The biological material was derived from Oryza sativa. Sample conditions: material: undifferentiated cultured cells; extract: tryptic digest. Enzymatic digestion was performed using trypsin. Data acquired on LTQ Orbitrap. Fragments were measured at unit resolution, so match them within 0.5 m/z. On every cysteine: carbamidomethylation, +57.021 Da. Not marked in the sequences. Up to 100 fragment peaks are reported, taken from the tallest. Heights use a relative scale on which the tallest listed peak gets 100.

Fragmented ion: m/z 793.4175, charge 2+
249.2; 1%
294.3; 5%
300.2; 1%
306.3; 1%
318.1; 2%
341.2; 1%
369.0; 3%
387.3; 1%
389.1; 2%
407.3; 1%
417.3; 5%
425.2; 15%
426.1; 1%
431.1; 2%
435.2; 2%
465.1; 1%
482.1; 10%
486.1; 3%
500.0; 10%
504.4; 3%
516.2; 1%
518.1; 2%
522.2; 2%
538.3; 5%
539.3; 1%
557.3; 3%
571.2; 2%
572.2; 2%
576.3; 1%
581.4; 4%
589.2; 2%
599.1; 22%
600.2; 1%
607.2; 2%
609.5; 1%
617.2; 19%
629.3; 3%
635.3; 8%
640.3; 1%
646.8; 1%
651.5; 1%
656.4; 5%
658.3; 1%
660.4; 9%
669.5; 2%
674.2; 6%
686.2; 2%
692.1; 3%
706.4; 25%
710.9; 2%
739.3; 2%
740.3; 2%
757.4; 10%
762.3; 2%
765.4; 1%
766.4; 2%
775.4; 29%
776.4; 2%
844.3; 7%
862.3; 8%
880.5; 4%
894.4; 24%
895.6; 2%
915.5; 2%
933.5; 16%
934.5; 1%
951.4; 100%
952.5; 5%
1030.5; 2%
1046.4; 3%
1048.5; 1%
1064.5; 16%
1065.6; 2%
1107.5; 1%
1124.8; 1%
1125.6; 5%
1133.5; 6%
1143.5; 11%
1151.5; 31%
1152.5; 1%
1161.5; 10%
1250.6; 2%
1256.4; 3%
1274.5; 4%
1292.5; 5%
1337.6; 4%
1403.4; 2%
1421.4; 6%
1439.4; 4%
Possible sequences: {"FTSVSIGTSPAIMFK": "99%"}
Modifications: none; Formula: C73H116N16O21S; Mass error: -1.1 ppm; Matched intensity: 69%; Bonds covered: 10 of 14; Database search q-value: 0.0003; Measured neutral mass: 1584.820 Da; Order not fixed by the main ion series: F1-T2, T8-S9, P10-A11, F14-K15
Ion assignments:
* 951.4 = y9
* 1151.5 = y11
* 775.4 = b8-H2O or y7-H2O
* 706.4 = y6
* 894.4 = y8
* 617.2 = b6-H2O or y12-H2O^2
* 1064.5 = y10
* 933.5 = y9-H2O
* 425.2 = y3
* 1143.5 = b12-H2O
* 1161.5 = b12
* 660.4 = y13-H2O^2
* 862.3 = b9-H2O
* 635.3 = b6
* 674.2 = b7-H2O
* 538.3 = y4
* 1292.5 = b13
* 294.3 = y2
* 417.3 = b4-H2O
* 952.5 = y9 isotope
* 880.5 = b9
* 1337.6 = y13
* 1274.5 = b13-H2O
* 318.1 = b3-H2O
* 522.2 = b5
* 1250.6 = y12
* 669.5 = y13^2
* 1065.6 = y10 isotope
* 426.1 = y3 isotope
* 539.3 = y4 isotope
* 1152.5 = y11 isotope